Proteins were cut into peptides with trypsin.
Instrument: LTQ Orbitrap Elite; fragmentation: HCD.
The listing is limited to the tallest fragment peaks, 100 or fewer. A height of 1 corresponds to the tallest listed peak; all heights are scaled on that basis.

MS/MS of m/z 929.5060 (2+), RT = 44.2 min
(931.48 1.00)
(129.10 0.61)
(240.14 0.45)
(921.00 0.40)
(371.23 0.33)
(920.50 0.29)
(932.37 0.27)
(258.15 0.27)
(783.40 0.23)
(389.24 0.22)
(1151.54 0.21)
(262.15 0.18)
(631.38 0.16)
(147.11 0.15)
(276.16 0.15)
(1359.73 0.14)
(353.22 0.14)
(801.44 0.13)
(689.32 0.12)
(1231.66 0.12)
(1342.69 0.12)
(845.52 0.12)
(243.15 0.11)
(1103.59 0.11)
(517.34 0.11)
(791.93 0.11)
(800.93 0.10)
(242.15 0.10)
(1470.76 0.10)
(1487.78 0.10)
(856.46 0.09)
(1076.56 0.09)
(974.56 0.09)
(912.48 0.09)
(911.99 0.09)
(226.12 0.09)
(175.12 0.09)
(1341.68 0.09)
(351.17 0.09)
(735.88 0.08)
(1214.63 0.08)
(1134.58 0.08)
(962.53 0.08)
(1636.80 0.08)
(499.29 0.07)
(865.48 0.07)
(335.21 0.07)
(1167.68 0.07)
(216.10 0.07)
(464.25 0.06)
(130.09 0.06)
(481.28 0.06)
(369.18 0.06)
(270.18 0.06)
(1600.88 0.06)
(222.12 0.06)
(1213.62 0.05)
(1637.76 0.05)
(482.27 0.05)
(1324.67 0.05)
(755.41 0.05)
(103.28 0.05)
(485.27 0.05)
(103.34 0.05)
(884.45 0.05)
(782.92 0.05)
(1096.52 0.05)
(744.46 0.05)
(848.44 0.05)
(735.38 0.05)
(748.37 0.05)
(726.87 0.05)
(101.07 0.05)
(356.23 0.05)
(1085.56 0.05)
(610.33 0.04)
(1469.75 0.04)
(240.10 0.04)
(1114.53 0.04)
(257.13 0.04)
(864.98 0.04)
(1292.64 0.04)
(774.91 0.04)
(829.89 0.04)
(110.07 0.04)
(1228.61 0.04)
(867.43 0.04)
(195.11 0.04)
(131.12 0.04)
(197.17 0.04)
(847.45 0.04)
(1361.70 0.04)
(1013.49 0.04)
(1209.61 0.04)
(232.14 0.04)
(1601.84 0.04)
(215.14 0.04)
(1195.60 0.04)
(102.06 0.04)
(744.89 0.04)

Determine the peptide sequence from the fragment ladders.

The precursor at m/z 929.5060, charge 2+, has a neutral mass of 1856.997 Da.

The y ions, taken from the C-terminus, build up from water plus a proton (19.018):
y1 147.11: +128.09 = K
y2 276.16: +129.05 = E
y3 389.24: +113.08 = L/I
y4 517.34: +128.10 = K
y5 631.38: +114.04 = N
y6 744.46: +113.08 = L/I
y7 845.52: +101.06 = T
y8 974.56: +129.04 = E
y9 1103.59: +129.03 = E
y10 1231.66: +128.07 = Q
y11 1359.73: +128.07 = Q
y12 1487.78: +128.05 = Q
y13 1600.88: +113.10 = L/I
From the final y ion to the whole peptide (MH+): 257.12 = tentatively A + W, or E + K, order unknown

The b ions, taken from the N-terminus, build up from a proton (1.007):
b2 258.15: +257.14 = tentatively E + K, or R + T, order unknown
b3 371.23: +113.08 = L/I
b4 499.29: +128.06 = Q
b6 755.41: +256.12 = tentatively Q + Q
b7 884.45: +129.04 = E
b8 1013.49: +129.04 = E
b9 1114.53: +101.04 = T
b 1469.75: +355.22 = a gap, left open
From the final b ion to the full peptide (MH+, water subtracted): 370.24 = a gap, left open

What the steps support is (257.14 Da)LQQQEETLNKLEK; they leave the rest open. Read L as L or I.

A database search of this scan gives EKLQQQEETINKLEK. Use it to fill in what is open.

257.14: EK, 257.138 by calculation
Calculated mass 1856.984 Da; observed 1856.997 Da.

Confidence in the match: near certain
Fragment assignments: 101.07 -> immonium Q, 102.06 -> a1, 129.10 -> y1-H2O, 130.09 -> y1-NH3, 147.11 -> y1, 215.14 -> TI internal, 240.14 -> b2-H2O, 242.15 -> LQ internal, 243.15 -> NK internal, 257.13 -> QQ internal, 258.15 -> b2, 276.16 -> y2, 353.22 -> b3-H2O, 356.23 -> INK internal, 371.23 -> b3, 389.24 -> y3, 481.28 -> b4-H2O, 482.27 -> b4-NH3, 485.27 -> NKLE internal, 499.29 -> b4, 517.34 -> y4, 610.33 -> b5-NH3, 631.38 -> y5, 726.87 -> b12-NH3 2+, 735.38 -> b12 2+, 735.88 -> y12-NH3 2+, 744.46 -> y6, 755.41 -> b6, 782.92 -> b13-H2O 2+, 783.40 -> b13-NH3 2+, 791.93 -> b13 2+, 800.93 -> y13 2+, 801.44 -> y13 2+ isotope, 845.52 -> y7, 847.45 -> b14-H2O 2+, 856.46 -> b14 2+, 864.98 -> y14 2+, 865.48 -> y14 2+ isotope, 867.43 -> b7-NH3, 884.45 -> b7, 920.50 -> precursor-H2O 2+, 921.00 -> precursor-NH3 2+, 974.56 -> y8, 1013.49 -> b8, 1096.52 -> b9-H2O, 1103.59 -> y9, 1114.53 -> b9, 1209.61 -> b10-H2O, 1213.62 -> y10-H2O, 1214.63 -> y10-NH3, 1231.66 -> y10, 1324.67 -> b11-NH3, 1341.68 -> b11, 1342.69 -> y11-NH3, 1359.73 -> y11, 1469.75 -> b12, 1470.76 -> y12-NH3, 1487.78 -> y12, 1600.88 -> y13